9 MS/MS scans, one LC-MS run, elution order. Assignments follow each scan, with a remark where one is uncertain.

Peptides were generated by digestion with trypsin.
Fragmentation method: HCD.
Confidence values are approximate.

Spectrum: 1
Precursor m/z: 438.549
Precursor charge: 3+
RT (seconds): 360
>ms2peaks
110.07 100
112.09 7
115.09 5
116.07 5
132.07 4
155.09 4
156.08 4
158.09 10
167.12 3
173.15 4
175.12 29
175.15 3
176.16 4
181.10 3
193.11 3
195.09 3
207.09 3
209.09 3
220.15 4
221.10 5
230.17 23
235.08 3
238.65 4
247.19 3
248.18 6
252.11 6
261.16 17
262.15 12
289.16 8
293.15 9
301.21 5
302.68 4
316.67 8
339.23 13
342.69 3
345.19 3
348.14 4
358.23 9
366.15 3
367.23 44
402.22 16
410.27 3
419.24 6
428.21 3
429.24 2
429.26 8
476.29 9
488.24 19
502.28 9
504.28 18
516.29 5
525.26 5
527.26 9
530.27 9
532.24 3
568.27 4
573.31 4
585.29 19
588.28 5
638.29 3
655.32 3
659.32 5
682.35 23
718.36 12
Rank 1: [TMT6plex]-GDQEQGGTHR [confident, 98%]
Theoretical neutral mass: 1312.6323 Da | Explained intensity: 37% | Measured neutral mass: 1312.625 Da
Fragment assignments: 110.07 H immonium | 112.09 R-17 immonium | 158.09 y(1)-17 | 175.12 y(1) | 230.17 intact tag | 402.22 b(2) | 502.28 a(3) | 527.26 y(5) | 530.27 b(3) | 638.29 y(6)-17 | 655.32 y(6) | 659.32 b(4)

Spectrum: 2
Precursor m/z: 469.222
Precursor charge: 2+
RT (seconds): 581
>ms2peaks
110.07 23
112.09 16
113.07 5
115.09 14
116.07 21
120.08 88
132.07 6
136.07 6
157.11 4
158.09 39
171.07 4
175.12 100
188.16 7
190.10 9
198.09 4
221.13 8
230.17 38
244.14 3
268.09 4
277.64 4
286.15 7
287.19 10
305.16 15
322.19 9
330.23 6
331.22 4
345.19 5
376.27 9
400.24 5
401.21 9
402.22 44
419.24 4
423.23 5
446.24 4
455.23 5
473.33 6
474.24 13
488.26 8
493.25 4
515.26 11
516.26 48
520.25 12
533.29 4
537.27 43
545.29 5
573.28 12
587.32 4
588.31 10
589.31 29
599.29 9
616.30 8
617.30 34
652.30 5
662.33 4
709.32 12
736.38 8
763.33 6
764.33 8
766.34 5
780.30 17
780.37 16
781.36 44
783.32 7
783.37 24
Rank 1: unknown
Measured neutral mass: 936.429 Da

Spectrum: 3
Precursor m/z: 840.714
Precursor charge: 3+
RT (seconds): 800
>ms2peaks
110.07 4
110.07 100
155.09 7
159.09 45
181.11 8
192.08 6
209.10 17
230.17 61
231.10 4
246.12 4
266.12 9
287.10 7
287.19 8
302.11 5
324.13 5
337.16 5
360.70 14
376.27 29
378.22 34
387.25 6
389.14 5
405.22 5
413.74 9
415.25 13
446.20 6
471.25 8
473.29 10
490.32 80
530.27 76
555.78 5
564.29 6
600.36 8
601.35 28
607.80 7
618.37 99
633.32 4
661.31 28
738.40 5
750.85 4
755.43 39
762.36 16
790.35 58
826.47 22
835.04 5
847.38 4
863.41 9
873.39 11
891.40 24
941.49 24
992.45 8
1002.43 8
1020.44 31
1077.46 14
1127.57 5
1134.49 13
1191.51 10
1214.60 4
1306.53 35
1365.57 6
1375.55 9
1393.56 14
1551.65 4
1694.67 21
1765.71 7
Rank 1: [TMT6plex]-GQDMETEGGGDSWDAHQNK[TMT6plex] [confident, 99%]
Theoretical neutral mass: 2519.1389 Da | Explained intensity: 96% | Measured neutral mass: 2519.120 Da
Fragment assignments: 110.07 H immonium | 159.09 W immonium | 181.11 internal-AH-28 | 209.10 internal-AH | 230.17 intact tag | 231.10 internal-ET | 266.12 internal-HQ | 287.10 internal-GGGD | 287.19 b(1) | 302.11 internal-WD | 324.13 internal-DAH | 337.16 internal-AHQ | 376.27 y(1) | 378.22 y(4)^2+ | 387.25 a(2) | 389.14 internal-DSW | 405.22 y(5)-17^2+ | 413.74 y(5)^2+ | 415.25 b(2) | 471.25 y(6)^2+ | 473.29 y(2)-17 | 490.32 y(2) | 530.27 b(3) | 555.78 y(7)-17^2+ | 564.29 y(7)^2+ | 600.36 y(3)-18 | 601.35 y(3)-17 | 607.80 y(8)^2+ | 618.37 y(3) | 633.32 a(4) | 661.31 b(4) | 738.40 y(4)-17 | 750.85 y(12)^2+ | 755.43 y(4) | 762.36 a(5) | 790.35 b(5) | 826.47 y(5) | 835.04 precursor-17^3+ | 863.41 a(6) | 873.39 b(6)-18 | 891.40 b(6) | 941.49 y(6) | 992.45 a(7) | 1002.43 b(7)-18 | 1020.44 b(7) | 1077.46 b(8) | 1127.57 y(7) | 1134.49 b(9) | 1191.51 b(10) | 1214.60 y(8) | 1306.53 b(11) | 1365.57 a(12) | 1375.55 b(12)-18 | 1393.56 b(12) | 1694.67 b(14) | 1765.71 b(15)

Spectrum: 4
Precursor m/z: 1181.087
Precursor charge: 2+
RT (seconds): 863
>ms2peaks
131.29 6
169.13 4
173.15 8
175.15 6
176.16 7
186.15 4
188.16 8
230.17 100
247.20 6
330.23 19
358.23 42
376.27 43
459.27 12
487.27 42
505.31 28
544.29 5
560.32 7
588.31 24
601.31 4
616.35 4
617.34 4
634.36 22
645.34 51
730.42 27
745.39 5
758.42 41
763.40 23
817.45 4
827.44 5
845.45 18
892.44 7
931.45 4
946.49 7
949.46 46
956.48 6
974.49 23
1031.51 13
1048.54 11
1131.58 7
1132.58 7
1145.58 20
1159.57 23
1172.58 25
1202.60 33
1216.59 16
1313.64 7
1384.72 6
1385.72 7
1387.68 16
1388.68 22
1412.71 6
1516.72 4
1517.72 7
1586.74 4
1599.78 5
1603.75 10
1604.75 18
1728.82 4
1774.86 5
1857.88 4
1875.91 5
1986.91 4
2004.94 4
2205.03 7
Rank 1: [TMT6plex]-QETGISEGQGPVGEEEEK[TMT6plex] [confident, 99%]
Theoretical neutral mass: 2360.1749 Da | Explained intensity: 89% | Measured neutral mass: 2360.159 Da
Fragment assignments: 230.17 intact tag | 330.23 a(1) | 358.23 b(1) | 376.27 y(1) | 459.27 a(2) | 487.27 b(2) | 505.31 y(2) | 560.32 a(3) | 588.31 b(3) | 616.35 y(3)-18 | 617.34 a(4) | 634.36 y(3) | 645.34 b(4) | 730.42 a(5) | 745.39 y(4)-18 | 758.42 b(5) | 763.40 y(4) | 817.45 a(6) | 827.44 b(6)-18 | 845.45 b(6) | 892.44 y(5) | 931.45 y(6)-18 | 946.49 a(7) | 949.46 y(6) | 956.48 b(7)-18 | 974.49 b(7) | 1031.51 b(8) | 1131.58 a(9) | 1132.58 a(9) isotope | 1145.58 y(8) | 1159.57 b(9) | 1172.58 precursor-17^2+ | 1202.60 y(9) | 1216.59 b(10) | 1313.64 b(11) | 1384.72 a(12) | 1385.72 a(12) isotope | 1387.68 y(11) | 1388.68 y(11) isotope | 1412.71 b(12) | 1516.72 y(12) | 1517.72 y(12) isotope | 1603.75 y(13) | 1604.75 y(13) isotope | 1857.88 y(16)-17 | 1986.91 y(17)-17

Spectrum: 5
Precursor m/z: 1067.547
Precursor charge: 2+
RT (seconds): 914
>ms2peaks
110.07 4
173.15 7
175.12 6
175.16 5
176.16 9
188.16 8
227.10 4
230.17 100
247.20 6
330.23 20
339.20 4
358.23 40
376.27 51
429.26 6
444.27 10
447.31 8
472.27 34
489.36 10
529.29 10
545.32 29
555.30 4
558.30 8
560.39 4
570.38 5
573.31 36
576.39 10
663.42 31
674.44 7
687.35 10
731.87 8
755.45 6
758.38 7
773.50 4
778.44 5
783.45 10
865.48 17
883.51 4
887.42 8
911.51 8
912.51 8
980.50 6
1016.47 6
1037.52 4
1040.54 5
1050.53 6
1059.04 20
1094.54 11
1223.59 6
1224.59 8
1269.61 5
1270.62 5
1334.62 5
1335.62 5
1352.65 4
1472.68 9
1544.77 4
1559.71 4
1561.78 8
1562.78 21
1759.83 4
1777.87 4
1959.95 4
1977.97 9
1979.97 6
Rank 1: [TMT6plex]-QNTPLQENDSDSSLK[TMT6plex] [confident, 99%]
Theoretical neutral mass: 2133.0955 Da | Explained intensity: 69% | Measured neutral mass: 2133.079 Da
Fragment assignments: 230.17 intact tag | 330.23 a(1) | 339.20 internal-PLQ | 358.23 b(1) | 376.27 y(1) | 444.27 a(2) | 472.27 b(2) | 489.36 y(2) | 545.32 a(3) | 555.30 b(3)-18 | 573.31 b(3) | 576.39 y(3) | 663.42 y(4) | 755.45 a(5) | 778.44 y(5) | 783.45 b(5) | 865.48 y(6) | 883.51 a(6) | 911.51 b(6) | 912.51 b(6) isotope | 980.50 y(7) | 1040.54 b(7) | 1094.54 y(8) | 1223.59 y(9) | 1224.59 y(9) isotope | 1269.61 b(9) | 1270.62 b(9) isotope | 1334.62 y(10)-17 | 1335.62 y(10)-17 isotope | 1544.77 y(12)-17 | 1561.78 y(12) | 1759.83 y(14)-17

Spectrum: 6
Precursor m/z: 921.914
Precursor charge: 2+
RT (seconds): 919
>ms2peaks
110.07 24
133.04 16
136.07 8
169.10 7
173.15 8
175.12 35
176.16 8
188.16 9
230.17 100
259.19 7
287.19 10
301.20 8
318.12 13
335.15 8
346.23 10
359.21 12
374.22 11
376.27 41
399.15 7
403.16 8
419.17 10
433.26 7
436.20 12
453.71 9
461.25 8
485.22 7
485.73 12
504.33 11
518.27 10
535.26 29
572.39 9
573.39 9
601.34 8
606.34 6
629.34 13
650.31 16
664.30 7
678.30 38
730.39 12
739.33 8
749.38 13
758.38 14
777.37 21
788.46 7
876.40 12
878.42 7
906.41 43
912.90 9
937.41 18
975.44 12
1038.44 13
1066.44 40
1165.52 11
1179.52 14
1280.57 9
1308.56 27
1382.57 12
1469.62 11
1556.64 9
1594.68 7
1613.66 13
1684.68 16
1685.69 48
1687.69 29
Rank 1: [TMT6plex]-GSSGC[Carbamidomethyl]VEC[Carbamidomethyl]LEVTC[Carbamidomethyl]R [confident, 99%]
Theoretical neutral mass: 1841.8273 Da | Explained intensity: 61% | Measured neutral mass: 1841.813 Da
Fragment assignments: 133.04 C(cam) immonium | 175.12 y(1) | 230.17 intact tag | 259.19 a(1) | 287.19 b(1) | 318.12 y(2)-17 | 335.15 y(2) | 346.23 a(2) | 374.22 b(2) | 403.16 internal-EC[Carbamidomethyl]L | 419.17 y(3)-17 | 433.26 a(3) | 436.20 y(3) | 461.25 b(3) | 518.27 b(4) | 535.26 y(4) | 650.31 a(5) | 664.30 y(5) | 678.30 b(5) | 749.38 a(6) | 777.37 b(6) | 878.42 a(7) | 906.41 b(7) | 912.90 precursor-18^2+ | 937.41 y(7) | 1038.44 a(8) | 1066.44 b(8) | 1165.52 y(9) | 1179.52 b(9) | 1280.57 a(10) | 1308.56 b(10) | 1382.57 y(11) | 1469.62 y(12) | 1556.64 y(13)

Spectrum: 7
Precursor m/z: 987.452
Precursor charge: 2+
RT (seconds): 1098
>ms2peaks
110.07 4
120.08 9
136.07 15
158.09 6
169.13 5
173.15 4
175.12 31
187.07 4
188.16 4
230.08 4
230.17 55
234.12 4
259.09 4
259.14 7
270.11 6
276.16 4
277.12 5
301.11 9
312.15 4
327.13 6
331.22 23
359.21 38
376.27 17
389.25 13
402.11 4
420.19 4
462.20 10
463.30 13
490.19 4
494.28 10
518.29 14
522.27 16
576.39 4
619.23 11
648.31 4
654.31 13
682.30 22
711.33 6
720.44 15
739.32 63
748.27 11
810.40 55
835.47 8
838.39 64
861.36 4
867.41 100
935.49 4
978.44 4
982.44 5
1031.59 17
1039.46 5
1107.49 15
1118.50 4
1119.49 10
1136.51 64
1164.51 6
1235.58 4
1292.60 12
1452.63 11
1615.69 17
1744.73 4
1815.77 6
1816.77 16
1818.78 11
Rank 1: [TMT6plex]-EYC[Carbamidomethyl]GVPGDGYEELTR [confident, 99%]
Theoretical neutral mass: 1972.9039 Da | Explained intensity: 79% | Measured neutral mass: 1972.889 Da
Fragment assignments: 136.07 Y immonium | 158.09 y(1)-17 | 175.12 y(1) | 230.08 internal-GDG | 230.17 intact tag | 259.09 internal-EE | 259.14 y(2)-17 | 270.11 internal-PGD | 276.16 y(2) | 327.13 internal-PGDG | 331.22 a(1) | 359.21 b(1) | 389.25 y(3) | 490.19 internal-PGDGY | 494.28 a(2) | 518.29 y(4) | 522.27 b(2) | 619.23 internal-PGDGYE | 654.31 a(3) | 682.30 b(3) | 711.33 a(4) | 739.32 b(4) | 810.40 y(6) | 838.39 b(5) | 867.41 y(7) | 978.44 precursor-18^2+ | 982.44 y(8) | 1039.46 y(9) | 1107.49 b(8) | 1118.50 y(10)-18 | 1119.49 y(10)-17 | 1136.51 y(10) | 1164.51 b(9) | 1235.58 y(11) | 1292.60 y(12) | 1452.63 y(13) | 1615.69 y(14)

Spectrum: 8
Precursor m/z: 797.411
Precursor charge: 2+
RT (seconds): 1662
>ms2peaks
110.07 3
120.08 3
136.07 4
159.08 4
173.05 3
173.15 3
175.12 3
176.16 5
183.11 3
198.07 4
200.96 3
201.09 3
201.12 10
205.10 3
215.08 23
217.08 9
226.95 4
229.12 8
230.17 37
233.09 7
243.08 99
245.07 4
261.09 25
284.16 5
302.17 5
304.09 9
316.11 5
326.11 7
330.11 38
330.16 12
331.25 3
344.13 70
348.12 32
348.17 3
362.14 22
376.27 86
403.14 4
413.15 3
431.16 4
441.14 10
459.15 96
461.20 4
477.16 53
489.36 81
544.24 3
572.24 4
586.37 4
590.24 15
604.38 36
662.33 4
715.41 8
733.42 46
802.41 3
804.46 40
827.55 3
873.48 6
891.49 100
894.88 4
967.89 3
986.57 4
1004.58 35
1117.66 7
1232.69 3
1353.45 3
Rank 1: [Acetyl]-SMTDLLSAEDIK[TMT6plex] [confident, 99%]
Theoretical neutral mass: 1592.8170 Da | Explained intensity: 89% | Measured neutral mass: 1592.807 Da
Fragment assignments: 159.08 internal-SA | 183.11 internal-LS-18 | 201.09 internal-AE | 201.12 internal-LS | 217.08 internal-TD | 229.12 internal-DL | 230.17 intact tag | 233.09 a(2) | 243.08 b(2)-18 | 245.07 internal-ED | 261.09 b(2) | 316.11 internal-AED | 330.11 internal-MTD-18 | 330.16 internal-TDL | 344.13 b(3)-18 | 348.12 internal-MTD | 362.14 b(3) | 376.27 y(1) | 403.14 internal-SAED | 459.15 b(4)-18 | 461.20 internal-MTDL | 477.16 b(4) | 489.36 y(2) | 572.24 b(5)-18 | 586.37 y(3)-18 | 590.24 b(5) | 604.38 y(3) | 715.41 y(4)-18 | 733.42 y(4) | 804.46 y(5) | 873.48 y(6)-18 | 891.49 y(6) | 986.57 y(7)-18 | 1004.58 y(7) | 1117.66 y(8) | 1232.69 y(9)

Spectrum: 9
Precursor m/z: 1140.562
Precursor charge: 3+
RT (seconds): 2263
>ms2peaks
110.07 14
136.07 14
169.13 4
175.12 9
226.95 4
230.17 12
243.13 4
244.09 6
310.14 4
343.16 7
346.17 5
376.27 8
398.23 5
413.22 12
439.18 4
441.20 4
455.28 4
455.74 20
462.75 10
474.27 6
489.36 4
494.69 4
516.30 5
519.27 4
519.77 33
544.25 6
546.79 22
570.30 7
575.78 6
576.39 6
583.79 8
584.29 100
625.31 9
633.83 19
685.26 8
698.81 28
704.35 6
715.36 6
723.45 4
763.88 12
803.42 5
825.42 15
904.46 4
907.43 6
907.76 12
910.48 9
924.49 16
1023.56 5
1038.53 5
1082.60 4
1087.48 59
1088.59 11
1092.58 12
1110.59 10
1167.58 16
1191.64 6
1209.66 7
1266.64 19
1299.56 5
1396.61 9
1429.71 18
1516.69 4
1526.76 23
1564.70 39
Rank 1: [TMT6plex]-HLDTEVNEVYISLLPAPPDPEEEEEVAR [fairly confident, 90%]
Theoretical neutral mass: 3418.6983 Da | Explained intensity: 65% | Measured neutral mass: 3418.664 Da
Fragment assignments: 110.07 H immonium | 136.07 Y immonium | 175.12 y(1) | 230.17 intact tag | 244.09 internal-NE | 310.14 internal-PPD | 343.16 internal-EVN | 413.22 b(5)^2+ | 439.18 internal-PDPE | 462.75 b(6)^2+ | 474.27 y(4) | 519.77 b(7)^2+ | 544.25 y(9)^2+ | 575.78 b(8)-17^2+ | 584.29 b(8)^2+ | 625.31 b(9)-17^2+ | 633.83 b(9)^2+ | 698.81 y(12)^2+ | 715.36 b(10)^2+ | 825.42 b(5) | 924.49 b(6) | 1038.53 b(7) | 1087.48 y(9) | 1167.58 b(8) | 1266.64 b(9) | 1299.56 y(11) | 1396.61 y(12) | 1429.71 b(10) | 1564.70 y(14)